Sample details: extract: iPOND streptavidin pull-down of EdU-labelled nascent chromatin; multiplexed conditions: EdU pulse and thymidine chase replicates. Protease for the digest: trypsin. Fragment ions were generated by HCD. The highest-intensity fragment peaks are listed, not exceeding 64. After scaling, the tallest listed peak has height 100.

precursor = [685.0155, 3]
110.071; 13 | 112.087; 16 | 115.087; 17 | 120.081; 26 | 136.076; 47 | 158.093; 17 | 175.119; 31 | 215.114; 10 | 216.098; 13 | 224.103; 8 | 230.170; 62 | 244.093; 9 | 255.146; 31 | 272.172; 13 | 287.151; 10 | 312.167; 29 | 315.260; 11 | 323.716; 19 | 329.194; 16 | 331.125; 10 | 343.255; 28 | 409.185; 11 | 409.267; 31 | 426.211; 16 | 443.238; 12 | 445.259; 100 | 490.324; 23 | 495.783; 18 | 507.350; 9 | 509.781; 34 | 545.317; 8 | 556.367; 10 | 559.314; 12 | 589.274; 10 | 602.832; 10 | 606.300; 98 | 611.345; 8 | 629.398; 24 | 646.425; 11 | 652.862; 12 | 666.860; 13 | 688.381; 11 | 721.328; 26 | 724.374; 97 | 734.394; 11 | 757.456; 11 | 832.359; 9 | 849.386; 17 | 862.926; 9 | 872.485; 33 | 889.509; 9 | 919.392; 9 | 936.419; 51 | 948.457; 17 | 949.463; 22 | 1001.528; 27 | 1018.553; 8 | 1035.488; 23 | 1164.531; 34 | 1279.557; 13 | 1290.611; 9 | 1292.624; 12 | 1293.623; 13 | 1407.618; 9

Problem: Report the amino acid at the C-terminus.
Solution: Arginine, R.

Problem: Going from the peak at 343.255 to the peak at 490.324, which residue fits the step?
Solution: The difference is 147.069, which corresponds to phenylalanine (F), residue mass 147.068.

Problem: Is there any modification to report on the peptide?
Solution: Yes, record a TMT 6/10/11-plex tag on the N-terminus.

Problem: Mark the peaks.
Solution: 112.087 -> imm R-NH3; 120.081 -> imm F; 136.076 -> imm Y; 158.093 -> y(1)-NH3; 175.119 -> y(1); 216.098 -> SQ internal; 230.170 -> intact tag; 244.093 -> QD internal; 255.146 -> y(2)-NH3; 272.172 -> y(2); 312.167 -> y(3)-NH3; 315.260 -> a(1); 323.716 -> b(3)++; 329.194 -> y(3); 331.125 -> SQD internal; 343.255 -> b(1); 426.211 -> y(4)-NH3; 443.238 -> y(4); 445.259 -> b(5)++; 490.324 -> b(2); 509.781 -> b(6)++; 559.314 -> b(7)++; 589.274 -> y(5)-NH3; 602.832 -> b(8)++; 606.300 -> y(5); 629.398 -> b(3)-NH3; 646.425 -> b(3); 666.860 -> b(9)++; 721.328 -> y(6); 724.374 -> b(10)++; 757.456 -> b(4)-NH3; 832.359 -> y(7)-NH3; 849.386 -> y(7); 862.926 -> b(12)++; 872.485 -> b(5)-NH3; 889.509 -> b(5); 919.392 -> y(8)-NH3; 936.419 -> y(8); 1001.528 -> b(6)-NH3; 1018.553 -> b(6); 1035.488 -> y(9); 1164.531 -> y(10); 1279.557 -> y(11); 1407.618 -> y(12)

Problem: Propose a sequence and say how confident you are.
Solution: [TMT6plex]-IFRQDEVSQDYNGPR
Conf.: confident, 99%